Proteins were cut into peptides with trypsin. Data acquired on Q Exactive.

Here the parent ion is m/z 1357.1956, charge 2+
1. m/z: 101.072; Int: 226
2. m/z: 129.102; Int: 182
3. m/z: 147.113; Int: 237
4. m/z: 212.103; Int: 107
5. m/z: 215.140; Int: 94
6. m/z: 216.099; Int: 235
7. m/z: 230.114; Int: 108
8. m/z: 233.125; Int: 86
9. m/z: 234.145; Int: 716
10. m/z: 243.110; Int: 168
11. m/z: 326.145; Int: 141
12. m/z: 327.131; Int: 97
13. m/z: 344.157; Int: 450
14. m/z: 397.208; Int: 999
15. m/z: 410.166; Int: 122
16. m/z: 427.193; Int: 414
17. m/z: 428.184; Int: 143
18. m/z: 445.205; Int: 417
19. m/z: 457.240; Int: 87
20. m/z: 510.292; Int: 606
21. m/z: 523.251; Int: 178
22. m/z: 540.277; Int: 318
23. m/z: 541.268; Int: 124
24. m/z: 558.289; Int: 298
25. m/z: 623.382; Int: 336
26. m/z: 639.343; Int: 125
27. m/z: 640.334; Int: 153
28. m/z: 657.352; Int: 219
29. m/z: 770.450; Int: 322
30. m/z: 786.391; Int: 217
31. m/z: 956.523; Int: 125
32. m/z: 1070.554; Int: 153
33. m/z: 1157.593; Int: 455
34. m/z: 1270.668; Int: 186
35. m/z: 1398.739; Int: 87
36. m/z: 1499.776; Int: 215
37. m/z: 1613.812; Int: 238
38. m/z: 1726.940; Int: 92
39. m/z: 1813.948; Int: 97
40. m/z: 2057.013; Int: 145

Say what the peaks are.
147.113 = y1 +K, 234.145 = y2 +S, 397.208 = y3 +Y, 510.292 = y4 +L, 623.382 = y5 +L, 770.450 = y6 +F, 956.523 = y7 +W, 1070.554 = y8 +N, 1157.593 = y9 +S, 1270.668 = y10 +L, 1398.739 = y11 +Q, 1499.776 = y12 +T, 1613.812 = y13 +N, 1726.940 = y14 +L, 1813.948 = y15 +S, 2057.013 = y17 +EN, 216.099 = b2 +TN, 344.157 = b3 +Q, 445.205 = b4 +T, 558.289 = b5 +L, 657.352 = b6 +V, 786.391 = b7 +E, 129.102 = y1-H2O, 326.145 = b3-H2O, 327.131 = b3-NH3, 427.193 = b4-H2O, 428.184 = b4-NH3, 540.277 = b5-H2O, 541.268 = b5-NH3, 639.343 = b6-H2O, 640.334 = b6-NH3, 212.103 = internal QT-H2O, 215.140 = internal TL, 230.114 = internal QT, 243.110 = internal NQ, 457.240 = internal NQTL, 101.072 = immonium Q

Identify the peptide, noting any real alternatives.
TNQTLVENSLNTQLSNWFLLYSK
Est. probability: 98%

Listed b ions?
b2, b3, b4, b5, b6 and b7.

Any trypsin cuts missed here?
No missed sites.

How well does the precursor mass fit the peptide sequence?
Theoretical m/z 1357.1952; mass error +0.3 ppm.